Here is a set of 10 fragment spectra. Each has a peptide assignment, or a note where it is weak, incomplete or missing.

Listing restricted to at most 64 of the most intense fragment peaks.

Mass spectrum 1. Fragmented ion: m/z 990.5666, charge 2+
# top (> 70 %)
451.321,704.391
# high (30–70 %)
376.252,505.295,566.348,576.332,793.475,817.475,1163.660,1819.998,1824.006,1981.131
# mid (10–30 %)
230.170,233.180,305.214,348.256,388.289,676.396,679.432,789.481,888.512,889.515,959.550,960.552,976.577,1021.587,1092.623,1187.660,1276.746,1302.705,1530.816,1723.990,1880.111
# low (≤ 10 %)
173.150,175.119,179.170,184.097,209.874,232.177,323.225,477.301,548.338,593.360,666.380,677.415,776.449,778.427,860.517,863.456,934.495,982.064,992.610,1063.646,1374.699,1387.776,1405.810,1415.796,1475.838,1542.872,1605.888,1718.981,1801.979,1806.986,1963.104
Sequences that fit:
1. [TMTpro]-AEAQIAAK[Succinyl]NLDK[TMTpro] (90%)
Calculated monoisotopic mass: 1979.1185 Da; Matched intensity: 67%; Species: Homo sapiens
Fragment annotation:
b4 704.39
y1 451.32
b5 817.48
b2 505.30
b3 576.33
y4 793.48
y2 566.35
b1 376.25
y7 1163.66
b6 iso1 889.52
intact tag 305.21
b6 888.51
y6 1092.62
b8 1187.66
y5 1021.59
y3 679.43
b7 iso1 960.55
b7 959.55
a1 348.26
a5 789.48
a4 676.40
y8 1276.75
a2 477.30
a3 548.34
y10 1475.84
y4-NH3 776.45
y9-NH3 1387.78
prec-NH3++ 982.06
a6 860.52

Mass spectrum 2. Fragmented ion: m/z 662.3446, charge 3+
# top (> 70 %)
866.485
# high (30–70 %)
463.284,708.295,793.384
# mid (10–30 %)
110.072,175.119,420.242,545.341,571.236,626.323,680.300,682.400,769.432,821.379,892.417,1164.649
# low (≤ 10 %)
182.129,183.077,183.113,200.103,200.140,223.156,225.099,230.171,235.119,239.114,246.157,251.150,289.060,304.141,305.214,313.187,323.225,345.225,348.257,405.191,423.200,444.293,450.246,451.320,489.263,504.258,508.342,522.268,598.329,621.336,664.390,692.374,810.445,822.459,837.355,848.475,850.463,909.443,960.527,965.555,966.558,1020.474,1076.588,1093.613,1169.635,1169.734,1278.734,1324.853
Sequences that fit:
1. [+304.2071]-DC[+47.9847]HLAQVPSHTVVAR (40%)
2. something else (60%)
Fragment annotation:
y8 866.49
a4 793.38
b3 708.30
Imm-H 110.07
b4 821.38
b5 892.42
b1 420.24
a3 680.30
y6 682.40
y7 769.43
y5 545.34
b2 571.24
y11 1164.65
y1 175.12
y10 1093.61
b6 1020.47
int AQ 200.10
y6-H2O 664.39
y8-H2O 848.48
int PSHTV 522.27
y9 965.56
y4 444.29
int HL 251.15
intact tag 305.21
int PSHTVV 621.34
y3 345.23
y10-NH3 1076.59
int HL-CO 223.16
int PSHT 423.20
int LAQ 313.19
y2 246.16
int HLAQ 450.25
int SH 225.10
int HT 239.11
int C[+47.9847]H 289.06

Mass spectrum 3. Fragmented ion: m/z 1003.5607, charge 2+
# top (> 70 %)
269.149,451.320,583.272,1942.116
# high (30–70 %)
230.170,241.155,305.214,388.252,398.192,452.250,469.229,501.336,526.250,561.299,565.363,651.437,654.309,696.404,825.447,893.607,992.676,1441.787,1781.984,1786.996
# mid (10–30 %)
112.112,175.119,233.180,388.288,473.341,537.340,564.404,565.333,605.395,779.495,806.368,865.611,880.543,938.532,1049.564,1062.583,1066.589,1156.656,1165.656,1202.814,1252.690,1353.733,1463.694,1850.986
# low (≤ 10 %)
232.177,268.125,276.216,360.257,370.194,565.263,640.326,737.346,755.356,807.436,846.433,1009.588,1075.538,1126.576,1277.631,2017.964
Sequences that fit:
1. [TMTpro]-M[Oxidation]LPSTFETQSLK[TMTpro] (99%)
Calculated monoisotopic mass: 2005.1051 Da; Matched intensity: 26%; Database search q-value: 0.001; Species: Homo sapiens; Termini: one end was not made by the enzyme
Fragment annotation:
y1 451.32
b1 452.25
intact tag 305.21
b2-CH4SO 501.34
y10 1441.79
y3 651.44
b2 565.33
y5 880.54
y2 564.40
b7-CH4SO 1062.58
y7 1156.66
y4 779.50
a2 537.34
y6 1009.59
b7 1126.58

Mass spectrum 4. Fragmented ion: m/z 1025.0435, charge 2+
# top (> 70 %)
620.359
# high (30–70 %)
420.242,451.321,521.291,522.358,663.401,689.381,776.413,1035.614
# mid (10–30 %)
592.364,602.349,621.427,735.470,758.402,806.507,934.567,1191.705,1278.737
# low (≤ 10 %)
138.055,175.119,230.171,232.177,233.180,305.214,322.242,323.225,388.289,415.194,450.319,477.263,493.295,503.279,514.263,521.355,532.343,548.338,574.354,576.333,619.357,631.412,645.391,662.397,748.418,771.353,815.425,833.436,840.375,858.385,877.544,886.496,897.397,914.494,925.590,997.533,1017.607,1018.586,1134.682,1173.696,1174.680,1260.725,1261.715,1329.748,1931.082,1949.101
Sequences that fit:
1. [+304.2071]-DTVC[+47.9847]SGVTGAANVAK[+304.2071] (40%)
2. something else (60%)
Fragment annotation:
b3 620.36
b2 521.29
y1 451.32
y2 522.36
b1 420.24
y8 1035.61
y7 934.57
a3 592.36
y4 735.47
y5 806.51
y11 1278.74
y10 1191.71
y3 621.43
b3-H2O 602.35
intact tag 305.21
y6 877.54
b6-H2O 897.40
b4 771.35
y9 1134.68
a2 493.30
b2-H2O 503.28
b5-H2O 840.38
b5 858.39
y11-NH3 1261.72
y11-H2O 1260.73
y8-NH3 1018.59
y8-H2O 1017.61
y14++ 815.43
y10-NH3 1174.68
y10-H2O 1173.70

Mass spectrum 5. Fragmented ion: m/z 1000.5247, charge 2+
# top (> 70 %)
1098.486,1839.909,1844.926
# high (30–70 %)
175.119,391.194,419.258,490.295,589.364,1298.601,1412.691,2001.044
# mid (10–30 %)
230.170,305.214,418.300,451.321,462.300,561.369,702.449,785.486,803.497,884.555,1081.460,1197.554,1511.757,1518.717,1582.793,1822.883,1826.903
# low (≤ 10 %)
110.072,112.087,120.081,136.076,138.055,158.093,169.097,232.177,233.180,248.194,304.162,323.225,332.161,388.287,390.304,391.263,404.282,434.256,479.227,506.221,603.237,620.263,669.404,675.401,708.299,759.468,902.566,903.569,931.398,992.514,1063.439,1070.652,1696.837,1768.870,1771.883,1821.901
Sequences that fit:
1. [TMTpro]-NAVITVPAYFNDSQ[Deamidated]R (99%)
Calculated monoisotopic mass: 1999.0335 Da; Matched intensity: 55%; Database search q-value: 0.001
Fragment annotation:
y9 1098.49
y3 391.19
b3 589.36
b2 490.30
y1 175.12
b1 419.26
y11 1298.60
b4 702.45
b5 803.50
b5-H2O 785.49
intact tag 305.21
b6-H2O 884.56
y10 1197.55
y9-NH3 1081.46
a3 561.37
a2 462.30
int PAY 332.16
int PAYFND 708.30
y1-NH3 158.09
a1 391.26
b6 iso1 903.57
b6 902.57
Imm-Y 136.08
int PA 169.10
Imm-F 120.08
y2 304.16
y4 506.22
Imm-R-NH3 112.09
y5 620.26
b8 1070.65
y5-NH3 603.24
int PAYF 479.23

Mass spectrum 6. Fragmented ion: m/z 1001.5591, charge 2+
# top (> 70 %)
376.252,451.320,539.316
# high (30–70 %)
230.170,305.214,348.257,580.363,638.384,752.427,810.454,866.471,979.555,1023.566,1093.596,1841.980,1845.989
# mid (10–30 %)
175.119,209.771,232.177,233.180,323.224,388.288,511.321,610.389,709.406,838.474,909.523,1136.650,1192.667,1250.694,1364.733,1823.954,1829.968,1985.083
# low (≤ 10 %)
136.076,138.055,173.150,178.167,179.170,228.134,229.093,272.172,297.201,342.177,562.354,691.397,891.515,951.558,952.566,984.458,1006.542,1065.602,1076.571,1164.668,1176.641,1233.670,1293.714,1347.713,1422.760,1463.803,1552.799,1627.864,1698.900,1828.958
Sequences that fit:
1. [TMTpro]-AYVNNLNVTEEK[TMTpro] (99%)
Calculated monoisotopic mass: 2001.1028 Da; Matched intensity: 74%; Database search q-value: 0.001; Species: Homo sapiens; Termini: one end was not made by the enzyme
Fragment annotation:
b1 376.25
b2 539.32
y1 451.32
y4 810.45
b3 638.38
b5 866.47
b7 1093.60
intact tag 305.21
b6 979.56
b4 752.43
y2 580.36
y6 1023.57
a1 348.26
y3 709.41
b8 1192.67
a2 511.32
y5 909.52
y7 1136.65
a3 610.39
y9 1364.73
y8 1250.69
a5 838.47
b7-NH3 1076.57
b10 1422.76
a7 1065.60
y10 1463.80
b9 1293.71
y6-NH3 1006.54
y2-H2O 562.35
int NNL 342.18
a6 951.56
y3-H2O 691.40
Imm-Y 136.08
y9-NH3 1347.71
a8 1164.67
int NN 229.09
y8-NH3 1233.67
int NL 228.13
y5-H2O 891.52

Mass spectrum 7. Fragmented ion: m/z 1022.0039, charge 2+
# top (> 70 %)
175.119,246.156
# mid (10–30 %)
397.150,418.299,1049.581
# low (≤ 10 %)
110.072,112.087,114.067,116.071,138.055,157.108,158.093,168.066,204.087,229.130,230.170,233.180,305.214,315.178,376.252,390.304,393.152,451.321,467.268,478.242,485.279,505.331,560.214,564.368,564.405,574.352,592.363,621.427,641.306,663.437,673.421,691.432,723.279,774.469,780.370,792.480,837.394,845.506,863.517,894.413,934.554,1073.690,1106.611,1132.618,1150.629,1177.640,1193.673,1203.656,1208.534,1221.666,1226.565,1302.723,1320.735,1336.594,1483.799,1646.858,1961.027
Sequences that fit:
1. [+304.2071]-LSSVTAADTAVYYC[+47.9847]AR (40%)
2. something else (60%)
Fragment annotation:
y1 175.12
y2 246.16
y3 397.15
b8 1049.58
b1 418.30
b4 691.43
b5 792.48
b10 1221.67
b6 863.52
b11 1320.74
b3 592.36
b7 934.55
b9 1150.63
b10-H2O 1203.66
y1-NH3 158.09
b2 505.33
b6-H2O 845.51
a4 663.44
intact tag 305.21
b4-H2O 673.42
b12 1483.80
a1 390.30
y2-NH3 229.13
y4 560.21
b9-H2O 1132.62
b3-H2O 574.35
b5-H2O 774.47
Imm-R-NH3 112.09
b13 1646.86
y1-H2O 157.11
b11-H2O 1302.72
a10 1193.67
y5 723.28
a3 564.37

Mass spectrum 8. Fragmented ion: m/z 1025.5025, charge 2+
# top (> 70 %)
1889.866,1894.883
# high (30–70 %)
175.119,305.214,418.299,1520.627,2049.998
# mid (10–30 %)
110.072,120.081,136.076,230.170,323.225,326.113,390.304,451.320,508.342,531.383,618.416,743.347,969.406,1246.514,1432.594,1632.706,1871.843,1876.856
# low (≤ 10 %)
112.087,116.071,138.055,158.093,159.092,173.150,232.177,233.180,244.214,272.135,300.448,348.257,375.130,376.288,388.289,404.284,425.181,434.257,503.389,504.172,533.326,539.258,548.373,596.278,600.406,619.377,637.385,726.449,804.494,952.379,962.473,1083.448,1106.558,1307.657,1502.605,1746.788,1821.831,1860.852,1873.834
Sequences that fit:
1. [TMTpro]-LISWYD[Dehydrated]NEFGYSNR (85%)
2. something else (15%)
Calculated monoisotopic mass: 2048.9917 Da; Matched intensity: 47%; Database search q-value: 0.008; Species: Homo sapiens
Fragment annotation:
b1 418.30
y1 175.12
intact tag 305.21
prec 2050.00
y13 1632.71
a1 390.30
y6 743.35
b2 531.38
y10 1246.51
Imm-Y 136.08
y11 1432.59
b3 618.42
Imm-F 120.08
y8-NH3 969.41
b4 804.49
y5 596.28
Imm-W 159.09
b8 1307.66
y1-NH3 158.09
y2-NH3 272.14
Imm-R-NH3 112.09
y9 1083.45
a2 503.39
y12-NH3 1502.61
int YD[Dehydrated]NE 504.17
int YD[Dehydrated]N 375.13
y4 539.26
b3-H2O 600.41

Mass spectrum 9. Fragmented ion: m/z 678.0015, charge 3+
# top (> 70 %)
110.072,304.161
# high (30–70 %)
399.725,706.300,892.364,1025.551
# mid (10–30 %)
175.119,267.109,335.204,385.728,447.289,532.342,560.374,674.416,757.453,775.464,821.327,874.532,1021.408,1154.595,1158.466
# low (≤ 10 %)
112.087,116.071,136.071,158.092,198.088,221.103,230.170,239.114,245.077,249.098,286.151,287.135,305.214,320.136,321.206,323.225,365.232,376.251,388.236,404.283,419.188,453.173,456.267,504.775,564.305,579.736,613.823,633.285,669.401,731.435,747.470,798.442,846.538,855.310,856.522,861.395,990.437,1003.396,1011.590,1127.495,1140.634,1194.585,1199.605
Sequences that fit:
1. [TMTpro]-AALNTVHEAN[Deamidated]GTEDER (99%)
Calculated monoisotopic mass: 2030.9830 Da; Matched intensity: 67%; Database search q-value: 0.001; Species: Homo sapiens
Fragment annotation:
Imm-H 110.07
y2 304.16
y6 706.30
y8 892.36
y1 175.12
b4 674.42
b5 775.46
y10 1158.47
b2 447.29
b5-H2O 757.45
y9 1021.41
b3 560.37
int HE 267.11
b6 874.53
y7 821.33
b1 376.25
int HE-H2O 249.10
b8 1140.63
y9-H2O 1003.40
int HE-CO 239.11
b6-H2O 856.52
y10++ 579.74
y1-NH3 158.09
b7 1011.59
int HEAN[Deamidated] 453.17
intact tag 305.21
a5 747.47
a6 846.54
y2-NH3 287.14
y3 419.19
int ED 245.08
Imm-R-NH3 112.09
y2-H2O 286.15

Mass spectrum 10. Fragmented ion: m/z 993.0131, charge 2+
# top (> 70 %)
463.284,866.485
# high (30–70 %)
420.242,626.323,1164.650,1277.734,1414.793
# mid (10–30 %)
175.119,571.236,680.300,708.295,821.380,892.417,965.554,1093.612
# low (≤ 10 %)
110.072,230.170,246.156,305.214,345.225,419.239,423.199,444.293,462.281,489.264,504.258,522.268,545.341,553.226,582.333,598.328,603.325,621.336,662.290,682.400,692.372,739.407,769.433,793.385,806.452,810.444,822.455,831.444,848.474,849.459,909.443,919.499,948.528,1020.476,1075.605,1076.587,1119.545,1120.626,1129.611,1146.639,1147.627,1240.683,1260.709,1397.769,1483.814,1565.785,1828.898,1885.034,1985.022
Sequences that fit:
1. [+304.2071]-DC[+47.9847]HLAQVPSHTVVAR (40%)
2. something else (60%)
Fragment annotation:
y8 866.49
y11 1164.65
b1 420.24
y12 1277.73
y13 1414.79
b3 708.30
y9 965.55
a3 680.30
y10 1093.61
b2 571.24
b4 821.38
b5 892.42
y1 175.12
a4 793.39
y2 246.16
b6 1020.48
y3 345.23
y5 545.34
y10-NH3 1076.59
y6 682.40
y8-NH3 849.46
int PSHTVV 621.34
y4 444.29
y8-H2O 848.47
int PSHTV 522.27
y13-NH3 1397.77
y11-NH3 1147.63
y7 769.43
y12-NH3 1260.71
b7 1119.55
y14 1565.79
Imm-H 110.07
b2-H2O 553.23
y10-H2O 1075.61
y11-H2O 1146.64
prec 1985.02
int PSHT 423.20
y9-NH3 948.53
intact tag 305.21

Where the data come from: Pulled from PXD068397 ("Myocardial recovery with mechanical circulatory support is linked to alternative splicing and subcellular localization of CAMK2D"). The sample was obtained from Homo sapiens. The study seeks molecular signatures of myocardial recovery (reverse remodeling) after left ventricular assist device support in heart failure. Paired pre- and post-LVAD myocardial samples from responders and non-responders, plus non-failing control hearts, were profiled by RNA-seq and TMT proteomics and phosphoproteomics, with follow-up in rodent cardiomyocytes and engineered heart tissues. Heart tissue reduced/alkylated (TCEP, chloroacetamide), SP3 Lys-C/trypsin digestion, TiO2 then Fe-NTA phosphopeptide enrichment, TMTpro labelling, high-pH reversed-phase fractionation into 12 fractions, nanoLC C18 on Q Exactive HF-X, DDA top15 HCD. For digestion, trypsin was used. The experiment used Q Exactive HF-X as its mass spectrometer. Fragment m/z values are singly charged equivalents where a charge could be assigned, and as recorded otherwise.